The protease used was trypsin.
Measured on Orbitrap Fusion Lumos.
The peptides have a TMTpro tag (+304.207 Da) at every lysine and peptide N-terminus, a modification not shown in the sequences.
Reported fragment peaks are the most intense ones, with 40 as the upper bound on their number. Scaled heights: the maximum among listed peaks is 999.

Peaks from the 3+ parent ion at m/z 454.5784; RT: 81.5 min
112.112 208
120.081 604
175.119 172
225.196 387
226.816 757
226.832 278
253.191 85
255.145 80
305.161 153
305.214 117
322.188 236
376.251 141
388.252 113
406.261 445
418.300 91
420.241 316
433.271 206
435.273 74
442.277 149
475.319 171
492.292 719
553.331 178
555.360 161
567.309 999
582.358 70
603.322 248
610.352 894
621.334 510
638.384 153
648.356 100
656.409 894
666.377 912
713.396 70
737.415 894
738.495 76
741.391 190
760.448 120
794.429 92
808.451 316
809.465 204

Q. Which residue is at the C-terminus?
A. Arginine, symbol R.

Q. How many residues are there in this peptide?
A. It contains 9 residues.

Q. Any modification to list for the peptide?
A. No, nothing to report.

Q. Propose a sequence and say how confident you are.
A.
1. TFGMEGLFR (near certain, 99%)

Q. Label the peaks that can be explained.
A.
ion	m/z
F immonium	120.081
y1	175.119
y2-NH3	305.161
whole tag	305.214
y2	322.188
b1	406.261
y3	435.273
y4	492.292
b2	553.331
a3	582.358
y5-H2O	603.322
b3	610.352
y5	621.334
a4	713.396
b4	741.391

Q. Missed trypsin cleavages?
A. None.

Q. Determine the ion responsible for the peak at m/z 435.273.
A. The peak at m/z 435.273 is assigned to y3, which represents the last 3 residues (LFR), charge 1+.

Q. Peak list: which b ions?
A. b1, b2, b3 and b4.

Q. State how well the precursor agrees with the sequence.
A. Theory gives m/z 454.5784; the error is then 0.0 ppm.